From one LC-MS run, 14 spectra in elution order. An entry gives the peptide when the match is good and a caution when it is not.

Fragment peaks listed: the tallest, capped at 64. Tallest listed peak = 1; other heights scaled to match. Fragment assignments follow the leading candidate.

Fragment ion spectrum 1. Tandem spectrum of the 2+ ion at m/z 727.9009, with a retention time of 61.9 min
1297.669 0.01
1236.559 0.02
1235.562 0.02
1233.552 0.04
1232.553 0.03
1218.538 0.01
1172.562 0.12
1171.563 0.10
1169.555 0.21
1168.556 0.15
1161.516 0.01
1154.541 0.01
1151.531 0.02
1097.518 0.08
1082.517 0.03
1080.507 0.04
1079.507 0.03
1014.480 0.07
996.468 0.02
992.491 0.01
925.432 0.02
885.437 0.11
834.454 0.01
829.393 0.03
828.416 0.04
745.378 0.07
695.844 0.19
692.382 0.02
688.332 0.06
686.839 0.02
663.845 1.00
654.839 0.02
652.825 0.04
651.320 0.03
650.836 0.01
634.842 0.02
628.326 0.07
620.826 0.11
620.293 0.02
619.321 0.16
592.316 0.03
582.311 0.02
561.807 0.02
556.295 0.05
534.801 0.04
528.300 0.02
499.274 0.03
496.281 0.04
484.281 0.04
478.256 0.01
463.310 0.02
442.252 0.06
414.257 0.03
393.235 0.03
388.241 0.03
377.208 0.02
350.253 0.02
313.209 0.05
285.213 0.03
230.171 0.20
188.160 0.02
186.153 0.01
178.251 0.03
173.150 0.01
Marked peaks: 230.171 is whole tag; 393.235 is b(1); 463.310 is y(2); 692.382 is b(4); 992.491 is b(7); 834.454 is y(6)
Candidate peptides:
- (+229.16)-YVEAANDSK(+229.16), fair, 65%
- none of these, speculative, 35%

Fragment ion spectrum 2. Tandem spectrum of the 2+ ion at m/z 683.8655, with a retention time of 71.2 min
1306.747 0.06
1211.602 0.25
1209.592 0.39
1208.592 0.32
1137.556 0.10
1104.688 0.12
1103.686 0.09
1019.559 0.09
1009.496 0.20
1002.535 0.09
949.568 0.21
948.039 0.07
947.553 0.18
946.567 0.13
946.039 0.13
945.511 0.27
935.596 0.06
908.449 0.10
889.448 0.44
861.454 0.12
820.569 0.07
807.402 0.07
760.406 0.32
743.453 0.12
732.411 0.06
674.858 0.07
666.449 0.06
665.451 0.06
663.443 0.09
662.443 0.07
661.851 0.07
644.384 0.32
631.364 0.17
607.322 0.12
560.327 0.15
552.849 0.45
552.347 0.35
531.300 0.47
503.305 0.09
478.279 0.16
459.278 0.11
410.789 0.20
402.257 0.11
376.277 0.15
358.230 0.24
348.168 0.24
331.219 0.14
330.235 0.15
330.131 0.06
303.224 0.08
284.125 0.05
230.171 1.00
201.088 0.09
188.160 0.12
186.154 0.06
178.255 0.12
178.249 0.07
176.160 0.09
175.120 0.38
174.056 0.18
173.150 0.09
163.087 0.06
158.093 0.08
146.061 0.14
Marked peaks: 230.171 is whole tag; 889.448 is b(6); 175.120 is y(1); 760.406 is b(5); 348.168 is y(2)-NH3; 358.230 is b(1); 1009.496 is y(8); 631.364 is b(4); 478.279 is y(3); 560.327 is b(3); 330.235 is a(1); 607.322 is y(4); 861.454 is a(6); 459.278 is b(2); 908.449 is y(7); 1002.535 is b(7); 158.093 is y(1)-NH3; 807.402 is y(6); 674.858 is prec-H2O²⁺; 732.411 is a(5); 330.131 is internal-AEE
Candidate peptides:
- (+229.16)-QTTAEEIW(+3.99)R, good, 90%

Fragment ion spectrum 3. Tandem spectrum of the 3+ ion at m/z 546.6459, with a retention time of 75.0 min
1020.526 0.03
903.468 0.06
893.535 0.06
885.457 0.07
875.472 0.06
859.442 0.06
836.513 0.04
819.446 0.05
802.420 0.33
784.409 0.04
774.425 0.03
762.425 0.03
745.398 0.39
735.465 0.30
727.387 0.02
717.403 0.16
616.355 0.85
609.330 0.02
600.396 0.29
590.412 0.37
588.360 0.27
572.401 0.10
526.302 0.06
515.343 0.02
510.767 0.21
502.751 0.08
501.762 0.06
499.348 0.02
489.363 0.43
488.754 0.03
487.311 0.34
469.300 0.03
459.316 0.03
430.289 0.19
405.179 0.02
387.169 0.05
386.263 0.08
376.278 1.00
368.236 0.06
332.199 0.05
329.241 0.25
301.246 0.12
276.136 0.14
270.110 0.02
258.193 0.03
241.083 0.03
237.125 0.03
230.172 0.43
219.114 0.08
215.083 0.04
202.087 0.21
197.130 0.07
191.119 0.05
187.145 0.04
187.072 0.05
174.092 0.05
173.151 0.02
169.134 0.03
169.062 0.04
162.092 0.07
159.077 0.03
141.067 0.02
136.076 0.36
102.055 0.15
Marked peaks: 376.278 is y(1); 616.355 is b(4); 489.363 is y(2); 230.172 is whole tag; 745.398 is b(5); 136.076 is Y immonium; 487.311 is b(3); 802.420 is b(6); 735.465 is y(4); 588.360 is a(4); 329.241 is b(1); 430.289 is b(2); 717.403 is a(5); 102.055 is E immonium; 301.246 is a(1); 572.401 is y(3); 885.457 is b(7)-H2O; 197.130 is internal-T(-18.01)I; 903.468 is b(7); 368.236 is y(4)²⁺; 893.535 is y(6); 875.472 is a(7); 187.072 is internal-GE; 836.513 is y(5); 784.409 is b(6)-H2O; 169.062 is internal-GE-H2O; 169.134 is internal-T(-18.01)I-CO; 159.077 is internal-TG; 774.425 is a(6); 469.300 is b(3)-H2O; 459.316 is a(3); 141.067 is internal-TG-H2O; 727.387 is b(5)-H2O; 405.179 is internal-GTYT(-18.01)
Candidate peptides:
- (+229.16)-VTGEEGTYT(-18.01)IK(+229.16), tentative, 60%
- none of these, tentative, 40%

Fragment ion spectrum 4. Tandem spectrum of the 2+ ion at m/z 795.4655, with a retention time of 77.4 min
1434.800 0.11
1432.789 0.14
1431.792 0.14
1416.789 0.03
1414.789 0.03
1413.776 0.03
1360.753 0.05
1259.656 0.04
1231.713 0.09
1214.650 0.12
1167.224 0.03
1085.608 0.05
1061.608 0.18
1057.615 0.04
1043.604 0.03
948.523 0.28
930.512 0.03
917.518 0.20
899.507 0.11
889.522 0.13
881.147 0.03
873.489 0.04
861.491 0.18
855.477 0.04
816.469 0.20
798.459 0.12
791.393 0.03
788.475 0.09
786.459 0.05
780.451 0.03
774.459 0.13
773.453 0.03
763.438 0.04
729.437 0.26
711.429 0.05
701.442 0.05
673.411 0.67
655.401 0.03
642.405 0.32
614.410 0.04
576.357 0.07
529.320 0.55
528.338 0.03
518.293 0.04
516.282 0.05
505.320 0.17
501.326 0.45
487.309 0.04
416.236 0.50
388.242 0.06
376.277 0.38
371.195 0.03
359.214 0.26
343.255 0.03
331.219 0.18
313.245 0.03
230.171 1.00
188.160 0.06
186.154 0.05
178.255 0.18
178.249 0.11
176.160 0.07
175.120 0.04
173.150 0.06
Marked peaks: 230.171 is whole tag; 673.411 is y(4); 529.320 is b(3); 416.236 is b(2); 501.326 is a(3); 376.277 is y(1); 642.405 is b(4); 948.523 is y(7); 359.214 is b(1); 729.437 is b(5); 816.469 is b(6); 917.518 is b(7); 331.219 is a(1); 1061.608 is y(8); 861.491 is y(6); 505.320 is y(2); 774.459 is y(5); 889.522 is a(7); 798.459 is b(6)-H2O; 1214.650 is b(10); 899.507 is b(7)-H2O; 1231.713 is y(10); 788.475 is a(6); 576.357 is y(3); 388.242 is a(2); 1085.608 is b(9); 701.442 is a(5); 711.429 is b(5)-H2O; 786.459 is prec-H2O²⁺; 614.410 is a(4); 1057.615 is a(9); 487.309 is y(2)-H2O; 655.401 is y(4)-H2O; 1043.604 is y(8)-H2O; 930.512 is y(7)-H2O
Candidate peptides:
- (+229.16)-EGILSSTPAEK(+229.16), firm, 99%

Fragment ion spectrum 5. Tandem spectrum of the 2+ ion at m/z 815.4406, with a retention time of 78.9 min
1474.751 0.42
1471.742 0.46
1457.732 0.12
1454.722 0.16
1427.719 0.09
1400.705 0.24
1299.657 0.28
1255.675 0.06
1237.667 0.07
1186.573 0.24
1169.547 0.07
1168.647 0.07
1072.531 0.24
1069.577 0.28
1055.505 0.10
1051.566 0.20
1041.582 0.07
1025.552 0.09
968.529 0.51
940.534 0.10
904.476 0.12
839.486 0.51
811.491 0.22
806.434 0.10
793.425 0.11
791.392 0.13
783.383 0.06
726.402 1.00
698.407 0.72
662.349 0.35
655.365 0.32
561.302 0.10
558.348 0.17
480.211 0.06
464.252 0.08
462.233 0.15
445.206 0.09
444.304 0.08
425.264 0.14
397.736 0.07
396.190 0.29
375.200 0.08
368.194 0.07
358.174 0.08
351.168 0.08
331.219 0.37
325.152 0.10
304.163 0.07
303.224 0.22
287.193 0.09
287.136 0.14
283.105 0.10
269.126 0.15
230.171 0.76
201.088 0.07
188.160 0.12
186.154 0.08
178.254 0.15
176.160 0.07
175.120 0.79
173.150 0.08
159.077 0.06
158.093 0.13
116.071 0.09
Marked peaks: 726.402 is b(5); 175.120 is y(1); 230.171 is whole tag; 698.407 is a(5); 839.486 is b(6); 968.529 is b(7); 331.219 is b(1); 662.349 is y(6); 655.365 is b(4); 396.190 is internal-INN(-17.03)A; 1069.577 is b(8); 1299.657 is y(12); 1072.531 is y(10); 1186.573 is y(11); 303.224 is a(1); 811.491 is a(6); 1051.566 is b(8)-H2O; 558.348 is b(3); 462.233 is y(4); 287.136 is y(2)-NH3; 791.392 is y(7); 158.093 is y(1)-NH3; 904.476 is y(8); 561.302 is y(5); 325.152 is internal-INN(-17.03); 940.534 is a(7); 283.105 is internal-NN(-17.03)A; 1055.505 is y(10)-NH3; 806.434 is prec-H2O²⁺; 445.206 is y(4)-NH3; 444.304 is b(2); 375.200 is y(3); 358.174 is y(3)-NH3; 1168.647 is b(9); 1237.667 is b(10)-H2O; 304.163 is y(2); 1041.582 is a(8); 201.088 is internal-AE; 1169.547 is y(11)-NH3; 1255.675 is b(10); 159.077 is internal-SA
Candidate peptides:
- (+229.16)-TINN(-17.03)AIETVSAER, fair, 75%
- none of these, speculative, 25%

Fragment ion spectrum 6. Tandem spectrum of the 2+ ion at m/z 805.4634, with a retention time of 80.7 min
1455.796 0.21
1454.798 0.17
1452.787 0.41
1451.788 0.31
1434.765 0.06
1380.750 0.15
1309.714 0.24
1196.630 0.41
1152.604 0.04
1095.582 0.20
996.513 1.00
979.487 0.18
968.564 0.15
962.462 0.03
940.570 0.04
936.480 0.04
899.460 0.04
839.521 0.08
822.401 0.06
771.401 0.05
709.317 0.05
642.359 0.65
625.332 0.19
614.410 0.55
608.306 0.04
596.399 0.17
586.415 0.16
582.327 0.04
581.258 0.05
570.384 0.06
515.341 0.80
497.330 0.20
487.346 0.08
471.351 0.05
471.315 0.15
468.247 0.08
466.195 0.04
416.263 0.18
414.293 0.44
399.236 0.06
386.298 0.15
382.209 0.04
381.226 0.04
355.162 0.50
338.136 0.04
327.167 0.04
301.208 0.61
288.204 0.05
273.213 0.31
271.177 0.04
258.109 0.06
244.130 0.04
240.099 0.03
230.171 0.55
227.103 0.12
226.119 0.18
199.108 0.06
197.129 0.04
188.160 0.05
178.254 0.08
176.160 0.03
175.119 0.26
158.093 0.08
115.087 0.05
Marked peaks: 996.513 is y(8); 515.341 is b(3); 642.359 is y(5); 301.208 is b(1); 614.410 is b(4); 230.171 is whole tag; 355.162 is internal-PQE; 414.293 is b(2); 1196.630 is y(10); 273.213 is a(1); 175.119 is y(1); 1309.714 is y(11); 1095.582 is y(9); 497.330 is b(3)-H2O; 625.332 is y(5)-NH3; 979.487 is y(8)-NH3; 416.263 is y(3); 226.119 is internal-PQ; 596.399 is b(4)-H2O; 586.415 is a(4); 968.564 is b(7); 386.298 is a(2); 227.103 is internal-EP; 158.093 is y(1)-NH3; 839.521 is b(6); 468.247 is internal-PEQL; 487.346 is a(3); 399.236 is y(3)-NH3; 258.109 is internal-QE; 199.108 is internal-EP-CO; 709.317 is internal-PQEPEQ; 288.204 is y(2); 581.258 is internal-PQEPE; 771.401 is y(6); 271.177 is y(2)-NH3; 899.460 is y(7); 940.570 is a(7); 197.129 is internal-VP; 240.099 is internal-QE-H2O
Candidate peptides:
- (+229.16)-AITVPQEPEQLR, firm, 99%

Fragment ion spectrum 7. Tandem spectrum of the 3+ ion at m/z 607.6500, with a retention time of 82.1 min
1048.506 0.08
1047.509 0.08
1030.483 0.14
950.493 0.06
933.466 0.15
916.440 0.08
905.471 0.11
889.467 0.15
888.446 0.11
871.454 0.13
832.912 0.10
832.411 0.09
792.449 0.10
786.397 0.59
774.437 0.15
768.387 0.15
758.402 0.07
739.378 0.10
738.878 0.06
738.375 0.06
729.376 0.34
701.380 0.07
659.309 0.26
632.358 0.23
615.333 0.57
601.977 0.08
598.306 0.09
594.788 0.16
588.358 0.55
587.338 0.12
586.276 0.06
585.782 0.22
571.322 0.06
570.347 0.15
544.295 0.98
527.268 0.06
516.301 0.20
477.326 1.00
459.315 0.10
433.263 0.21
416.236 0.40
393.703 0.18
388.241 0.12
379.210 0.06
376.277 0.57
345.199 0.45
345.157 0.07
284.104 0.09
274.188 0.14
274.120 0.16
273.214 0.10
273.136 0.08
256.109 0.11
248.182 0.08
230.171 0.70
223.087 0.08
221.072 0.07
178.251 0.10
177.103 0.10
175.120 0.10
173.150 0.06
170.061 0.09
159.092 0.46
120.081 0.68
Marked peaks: 477.326 is y(2); 544.295 is b(3); 230.171 is whole tag; 120.081 is F immonium; 786.397 is b(6); 376.277 is y(1); 615.333 is b(4); 588.358 is y(3); 159.092 is W immonium; 345.199 is b(1); 416.236 is b(2); 729.376 is b(5); 516.301 is a(3); 933.466 is b(7); 768.387 is b(6)-H2O; 774.437 is y(4); 570.347 is y(3)-H2O; 1030.483 is b(8)-NH3; 871.454 is y(5)-NH3; 388.241 is a(2); 587.338 is a(4); 905.471 is a(7); 459.315 is y(2)-H2O; 739.378 is y(11)²⁺ iso1; 598.306 is b(4)-NH3; 1048.506 is b(8) iso1; 601.977 is prec-NH3³⁺; 1047.509 is b(8); 916.440 is b(7)-NH3; 758.402 is a(6); 701.380 is a(5); 738.878 is y(11)²⁺; 379.210 is y(4)-NH3²⁺; 527.268 is b(3)-NH3
Candidate peptides:
- (+229.16)-DAQANGFNWE(-18.01)TK(+229.16), good, 90%

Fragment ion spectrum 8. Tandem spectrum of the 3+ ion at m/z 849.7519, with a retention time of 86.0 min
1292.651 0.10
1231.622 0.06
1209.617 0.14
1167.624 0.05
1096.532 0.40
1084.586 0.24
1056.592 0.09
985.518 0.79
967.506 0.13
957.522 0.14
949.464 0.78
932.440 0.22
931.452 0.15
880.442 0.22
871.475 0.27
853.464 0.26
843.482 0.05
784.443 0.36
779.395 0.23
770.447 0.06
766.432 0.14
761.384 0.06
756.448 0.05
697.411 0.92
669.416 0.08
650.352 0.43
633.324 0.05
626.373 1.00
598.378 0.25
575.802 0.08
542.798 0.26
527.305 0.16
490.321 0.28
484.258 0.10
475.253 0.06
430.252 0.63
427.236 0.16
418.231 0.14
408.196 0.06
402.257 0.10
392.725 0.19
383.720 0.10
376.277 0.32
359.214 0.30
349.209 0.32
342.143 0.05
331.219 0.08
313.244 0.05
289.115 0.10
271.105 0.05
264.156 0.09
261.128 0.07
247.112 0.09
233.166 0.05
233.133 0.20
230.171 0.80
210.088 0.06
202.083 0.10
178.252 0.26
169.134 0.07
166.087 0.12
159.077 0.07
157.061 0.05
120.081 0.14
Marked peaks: 230.171 is whole tag; 430.252 is b(2); 650.352 is y(3); 376.277 is y(1); 359.214 is b(1); 490.321 is y(2); 779.395 is y(4); 880.442 is y(5); 527.305 is b(3); 402.257 is a(2); 331.219 is a(1); 408.196 is internal-MLY; 761.384 is y(4)-H2O; 633.324 is y(3)-NH3
Candidate peptides:
- (+229.16)-EAPIASSN(+0.98)VMLYC(+57.02)TEC(+57.02)NK(+229.16) picked at isotope +1, good, 85%
- none of these, speculative, 15%

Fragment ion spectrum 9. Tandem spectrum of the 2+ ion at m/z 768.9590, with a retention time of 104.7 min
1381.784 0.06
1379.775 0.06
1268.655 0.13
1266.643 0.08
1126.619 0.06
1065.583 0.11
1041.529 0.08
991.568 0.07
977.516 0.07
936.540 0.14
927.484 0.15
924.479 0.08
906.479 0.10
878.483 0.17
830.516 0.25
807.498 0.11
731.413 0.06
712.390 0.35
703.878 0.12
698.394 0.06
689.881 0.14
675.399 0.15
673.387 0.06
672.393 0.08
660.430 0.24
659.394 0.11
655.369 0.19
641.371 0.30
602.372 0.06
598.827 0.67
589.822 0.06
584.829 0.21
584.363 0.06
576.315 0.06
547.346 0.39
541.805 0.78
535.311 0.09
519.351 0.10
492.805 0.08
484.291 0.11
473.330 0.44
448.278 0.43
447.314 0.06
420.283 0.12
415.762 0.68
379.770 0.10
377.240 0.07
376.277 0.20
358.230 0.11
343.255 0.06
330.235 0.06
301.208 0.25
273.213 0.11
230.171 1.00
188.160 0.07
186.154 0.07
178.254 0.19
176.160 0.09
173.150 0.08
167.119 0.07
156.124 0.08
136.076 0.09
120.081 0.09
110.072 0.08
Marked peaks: 230.171 is whole tag; 448.278 is b(2); 376.277 is y(1); 878.483 is a(6); 420.283 is a(2); 906.479 is b(6); 120.081 is F immonium; 535.311 is b(3); 492.805 is y(7)-H2O²⁺; 977.516 is b(7); 377.240 is b(1); 447.314 is y(2)
Candidate peptides:
- (+229.16)-FASIEEALAK(+229.16), good, 85%
- none of these, speculative, 15%

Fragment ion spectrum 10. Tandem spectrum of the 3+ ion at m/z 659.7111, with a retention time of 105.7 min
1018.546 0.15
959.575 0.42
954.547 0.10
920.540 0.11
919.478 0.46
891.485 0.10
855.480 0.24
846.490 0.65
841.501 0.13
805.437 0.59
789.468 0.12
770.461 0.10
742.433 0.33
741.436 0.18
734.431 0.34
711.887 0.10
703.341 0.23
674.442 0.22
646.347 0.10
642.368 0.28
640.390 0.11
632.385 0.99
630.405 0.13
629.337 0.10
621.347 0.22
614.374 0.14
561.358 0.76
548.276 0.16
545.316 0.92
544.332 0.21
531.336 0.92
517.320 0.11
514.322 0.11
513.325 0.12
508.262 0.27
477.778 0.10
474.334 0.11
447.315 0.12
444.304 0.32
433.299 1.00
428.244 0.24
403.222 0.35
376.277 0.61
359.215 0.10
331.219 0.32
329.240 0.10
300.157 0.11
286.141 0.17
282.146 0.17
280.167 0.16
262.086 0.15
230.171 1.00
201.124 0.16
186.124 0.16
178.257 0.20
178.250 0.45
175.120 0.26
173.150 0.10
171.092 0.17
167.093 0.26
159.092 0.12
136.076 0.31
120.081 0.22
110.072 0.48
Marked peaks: 433.299 is y(2); 230.171 is whole tag; 545.316 is b(3); 561.358 is y(3); 846.490 is y(6); 376.277 is y(1); 805.437 is b(5); 919.478 is b(6); 959.575 is y(7); 855.480 is b(6)-CH4SO; 674.442 is y(4); 544.332 is y(3)-NH3; 741.436 is b(5)-CH4SO; 286.141 is internal-IGD; 1018.546 is b(7); 789.468 is y(5); 640.390 is b(4)-H2O; 517.320 is a(3); 954.547 is b(7)-CH4SO; 329.240 is b(1); 891.485 is a(6)
Candidate peptides:
- (+229.16)-VSEIM(+15.99)NVIGDIQGK(+229.16), firm, 99%

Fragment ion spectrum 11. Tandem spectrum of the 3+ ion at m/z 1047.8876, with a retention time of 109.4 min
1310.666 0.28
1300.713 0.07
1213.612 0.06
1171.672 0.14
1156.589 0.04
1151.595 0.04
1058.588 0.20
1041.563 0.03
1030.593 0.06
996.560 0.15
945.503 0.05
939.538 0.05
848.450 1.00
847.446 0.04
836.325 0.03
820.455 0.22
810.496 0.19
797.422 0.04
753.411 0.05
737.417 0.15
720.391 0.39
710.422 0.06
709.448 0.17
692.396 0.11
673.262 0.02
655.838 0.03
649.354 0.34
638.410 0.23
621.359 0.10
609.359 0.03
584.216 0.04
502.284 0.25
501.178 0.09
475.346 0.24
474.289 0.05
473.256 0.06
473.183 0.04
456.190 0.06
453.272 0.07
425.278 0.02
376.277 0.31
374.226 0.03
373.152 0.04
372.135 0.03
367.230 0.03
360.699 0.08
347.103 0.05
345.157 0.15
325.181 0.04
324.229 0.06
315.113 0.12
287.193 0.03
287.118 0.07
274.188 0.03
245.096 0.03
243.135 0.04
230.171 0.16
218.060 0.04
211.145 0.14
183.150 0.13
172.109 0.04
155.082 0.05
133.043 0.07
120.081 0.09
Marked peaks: 230.171 is whole tag; 120.081 is F immonium; 710.422 is y(6); 753.411 is b(5); 1151.595 is b(9); 367.230 is b(1); 609.359 is b(3); 274.188 is y(2)
Candidate peptides:
- (+229.16)-HLEGSPSVDFQPM(+15.99)SINYGLLPPLEVR picked at isotope +1, fair, 70%
- none of these, speculative, 30%

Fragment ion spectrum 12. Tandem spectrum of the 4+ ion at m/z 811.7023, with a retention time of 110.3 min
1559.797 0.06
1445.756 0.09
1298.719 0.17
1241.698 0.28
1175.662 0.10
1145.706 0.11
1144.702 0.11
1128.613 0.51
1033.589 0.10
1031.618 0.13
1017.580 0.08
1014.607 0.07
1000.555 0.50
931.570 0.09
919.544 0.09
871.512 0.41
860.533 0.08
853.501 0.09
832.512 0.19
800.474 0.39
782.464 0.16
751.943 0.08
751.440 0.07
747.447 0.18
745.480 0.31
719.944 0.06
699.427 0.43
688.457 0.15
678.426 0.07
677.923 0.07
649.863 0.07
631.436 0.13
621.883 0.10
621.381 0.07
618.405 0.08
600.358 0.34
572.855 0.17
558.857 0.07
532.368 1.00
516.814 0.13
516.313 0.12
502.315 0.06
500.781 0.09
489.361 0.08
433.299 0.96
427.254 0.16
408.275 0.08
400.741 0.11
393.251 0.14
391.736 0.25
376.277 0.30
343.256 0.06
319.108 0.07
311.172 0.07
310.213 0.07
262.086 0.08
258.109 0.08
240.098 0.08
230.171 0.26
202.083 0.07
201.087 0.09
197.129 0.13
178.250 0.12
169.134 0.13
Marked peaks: 532.368 is y(3); 433.299 is y(2); 1128.613 is b(8); 1000.555 is b(7); 699.427 is b(4); 871.512 is b(6); 800.474 is b(5); 600.358 is b(3); 745.480 is y(6); 376.277 is y(1); 1241.698 is b(9); 230.171 is whole tag; 832.512 is y(7); 1298.719 is b(10); 782.464 is b(5)-H2O; 688.457 is y(5); 197.129 is internal-PV; 169.134 is internal-PV-CO; 631.436 is y(4); 1175.662 is y(11); 1033.589 is y(9); 853.501 is b(6)-H2O; 1445.756 is b(11); 919.544 is y(8); 201.087 is internal-AE; 258.109 is internal-QQ(+0.98); 262.086 is internal-M(+15.99)N; 311.172 is internal-NPV; 310.213 is internal-PVL; 319.108 is internal-GM(+15.99)N; 202.083 is internal-NS; 1559.797 is b(12); 343.256 is b(1)
Candidate peptides:
- (+229.16)-LQQ(+0.98)VTAEQLGM(+15.99)NPVLTVAANSSGGVVGK(+229.16), tentative, 55%
- (+229.16)-LQ(+0.98)QVTAEQLGM(+15.99)NPVLTVAANSSGGVVGK(+229.16), tentative, 45%
Same sequence; the site is what is uncertain.

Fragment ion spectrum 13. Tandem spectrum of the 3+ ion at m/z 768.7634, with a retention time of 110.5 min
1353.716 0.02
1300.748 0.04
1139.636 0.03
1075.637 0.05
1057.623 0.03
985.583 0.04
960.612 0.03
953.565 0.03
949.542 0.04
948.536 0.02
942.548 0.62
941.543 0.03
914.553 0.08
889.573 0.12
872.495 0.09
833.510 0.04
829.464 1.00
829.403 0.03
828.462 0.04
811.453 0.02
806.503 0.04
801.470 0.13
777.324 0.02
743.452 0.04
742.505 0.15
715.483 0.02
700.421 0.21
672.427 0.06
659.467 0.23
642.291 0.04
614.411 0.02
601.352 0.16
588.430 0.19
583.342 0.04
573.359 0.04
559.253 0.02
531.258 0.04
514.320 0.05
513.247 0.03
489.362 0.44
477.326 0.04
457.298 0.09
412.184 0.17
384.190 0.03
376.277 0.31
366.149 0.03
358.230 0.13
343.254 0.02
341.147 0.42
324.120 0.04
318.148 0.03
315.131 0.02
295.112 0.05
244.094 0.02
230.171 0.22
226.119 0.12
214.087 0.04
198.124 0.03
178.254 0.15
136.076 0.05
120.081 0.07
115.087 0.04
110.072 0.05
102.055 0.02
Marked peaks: 376.277 is y(1); 230.171 is whole tag; 872.495 is b(6); 110.072 is H immonium; 136.076 is Y immonium; 743.452 is b(5); 833.510 is y(5); 477.326 is y(2); 985.583 is b(7); 343.254 is b(1); 102.055 is E immonium; 614.411 is b(4); 948.536 is y(6)
Candidate peptides:
- (+229.16)-ISALEEIAYHN(+0.98)GWITK(+229.16), fair, 70%
- none of these, speculative, 30%

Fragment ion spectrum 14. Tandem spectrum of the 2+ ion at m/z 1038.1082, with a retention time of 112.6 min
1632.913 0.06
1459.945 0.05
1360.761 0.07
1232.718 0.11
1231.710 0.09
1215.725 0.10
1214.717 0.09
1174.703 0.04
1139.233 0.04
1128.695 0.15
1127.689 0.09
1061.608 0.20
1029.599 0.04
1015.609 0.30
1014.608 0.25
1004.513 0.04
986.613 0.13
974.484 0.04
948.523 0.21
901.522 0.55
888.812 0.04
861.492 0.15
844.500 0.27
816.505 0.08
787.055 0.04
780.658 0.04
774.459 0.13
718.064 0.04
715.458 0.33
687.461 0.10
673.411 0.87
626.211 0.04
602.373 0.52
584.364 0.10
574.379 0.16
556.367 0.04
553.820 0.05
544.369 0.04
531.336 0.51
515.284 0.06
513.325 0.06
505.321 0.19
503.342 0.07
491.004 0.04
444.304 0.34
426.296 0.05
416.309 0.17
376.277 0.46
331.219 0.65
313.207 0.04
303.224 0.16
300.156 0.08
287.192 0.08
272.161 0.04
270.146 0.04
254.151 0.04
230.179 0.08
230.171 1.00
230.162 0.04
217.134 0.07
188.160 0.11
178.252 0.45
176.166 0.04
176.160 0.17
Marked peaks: 230.171 is whole tag; 673.411 is y(4); 331.219 is b(1); 901.522 is b(7); 602.373 is b(4); 531.336 is b(3); 376.277 is y(1); 444.304 is b(2); 715.458 is b(5); 1015.609 is b(8) iso1; 844.500 is b(6); 1014.608 is b(8); 948.523 is y(7); 1061.608 is y(8); 505.321 is y(2); 416.309 is a(2); 303.224 is a(1); 574.379 is a(4); 861.492 is y(6); 986.613 is a(8); 774.459 is y(5); 1232.718 is y(10) iso1; 1215.725 is b(10) iso1; 687.461 is a(5); 584.364 is b(4)-H2O; 1127.689 is b(9); 1214.717 is b(10); 1231.710 is y(10); 816.505 is a(6); 300.156 is internal-LEG; 503.342 is a(3); 1360.761 is y(11); 513.325 is b(3)-H2O; 426.296 is b(2)-H2O; 272.161 is internal-ISA; 1029.599 is prec-NH3²⁺; 270.146 is internal-TPA; 1174.703 is y(9); 254.151 is internal-ISA-H2O
Candidate peptides:
- (+229.16)-TISALEGILSSTPAEK(+229.16), fair, 75%
- none of these, speculative, 25%

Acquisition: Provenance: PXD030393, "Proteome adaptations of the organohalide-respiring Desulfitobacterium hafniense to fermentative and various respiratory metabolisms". The sample was taken from Desulfitobacterium hafniense DCB-2. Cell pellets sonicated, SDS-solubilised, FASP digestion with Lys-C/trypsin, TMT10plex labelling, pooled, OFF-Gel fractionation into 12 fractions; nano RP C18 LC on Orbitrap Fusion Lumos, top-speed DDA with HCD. The digestion used trypsin. Instrument used: Orbitrap Fusion Lumos. Fragmentation used: HCD.